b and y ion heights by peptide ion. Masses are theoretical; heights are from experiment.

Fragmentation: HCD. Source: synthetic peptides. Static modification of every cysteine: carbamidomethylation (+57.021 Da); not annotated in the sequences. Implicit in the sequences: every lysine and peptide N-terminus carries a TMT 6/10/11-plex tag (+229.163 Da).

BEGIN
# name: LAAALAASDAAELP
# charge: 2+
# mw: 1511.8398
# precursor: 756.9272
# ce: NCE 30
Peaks
116.071[23] y1
229.155[37] y2
343.254[20] b1
485.328[10] b3
556.366[30] b4
669.450[63] b5
740.487[100] b6
811.524[67] b7
898.556[13] b8
1013.583[40] b9
1084.620[87] b10
1284.700[33] b12
END

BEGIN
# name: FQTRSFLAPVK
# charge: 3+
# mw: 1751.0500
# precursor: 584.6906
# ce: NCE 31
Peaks
286.702[46] y3(2+)
322.221[8] y4(2+)
376.276[29] y1
377.239[7] b1
381.727[25] b4(2+)
425.243[9] b5(2+)
475.344[12] y2
498.777[12] b6(2+)
505.297[5] b2
555.319[30] b7(2+)
572.397[100] y3
573.863[3] y8(2+)
590.837[57] b8(2+)
606.345[3] b3
624.387[5] y9(2+)
639.364[7] b9(2+)
643.434[34] y4
688.417[12] y10(2+)
688.898[20] b10(2+)
756.518[9] y5
762.446[24] b4
903.586[6] y6
990.619[8] y7
996.546[2] b6
1109.630[5] b7
1180.668[13] b8
1376.789[2] b10
END

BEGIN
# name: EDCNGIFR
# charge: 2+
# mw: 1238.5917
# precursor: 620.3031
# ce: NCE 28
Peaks
175.119[64] y1
322.187[8] y2
359.213[19] b1
474.240[100] b2
492.293[8] y4
634.270[8] b3
748.313[9] b4
766.366[71] y6
805.335[34] b5
881.393[24] y7
918.419[49] b6
1065.487[27] b7
END

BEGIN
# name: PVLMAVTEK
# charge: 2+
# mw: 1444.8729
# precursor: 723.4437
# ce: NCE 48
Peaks
327.223[12] b1
376.276[40] y1
426.291[100] b2
505.318[13] y2
539.375[67] b3
606.366[17] y3
670.416[36] b4
705.434[7] y4
741.453[20] b5
776.472[6] y5
840.521[3] b6
907.512[3] y6
1020.596[1] y7
END

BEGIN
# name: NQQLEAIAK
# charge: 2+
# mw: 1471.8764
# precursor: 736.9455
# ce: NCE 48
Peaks
316.221[44] y4(2+)
344.213[100] b1
376.276[40] y1
447.313[38] y2
472.272[71] b2
560.397[11] y3
600.330[67] b3
631.434[9] y4
713.414[21] b4
760.477[5] y5
842.457[29] b5
873.561[2] y6
913.494[9] b6
1026.578[1] b7
END

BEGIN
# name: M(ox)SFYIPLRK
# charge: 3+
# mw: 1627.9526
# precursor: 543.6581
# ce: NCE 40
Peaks
266.692[3] y2(2+)
371.760[31] y4(2+)
376.276[58] y1
377.206[5] b1
428.303[11] y5(2+)
464.238[11] b2
509.834[11] y6(2+)
532.377[3] y2
583.368[100] y7(2+)
611.306[23] b3
626.884[85] y8(2+)
645.461[2] y3
742.514[48] y4
774.369[22] b4
855.598[11] y5
887.453[3] b5
1018.661[11] y6
1165.729[5] y7
END

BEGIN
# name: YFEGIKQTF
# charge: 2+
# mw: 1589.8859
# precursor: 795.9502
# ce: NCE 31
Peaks
166.086[4] y1
393.234[71] b1
540.302[36] b2
598.858[53] b6(2+)
662.887[73] b7(2+)
669.345[72] b3
713.411[57] b8(2+)
726.366[43] b4
752.450[100] y4
839.450[51] b5
865.534[13] y5
922.556[78] y6
1051.599[48] y7
1198.667[76] y8
END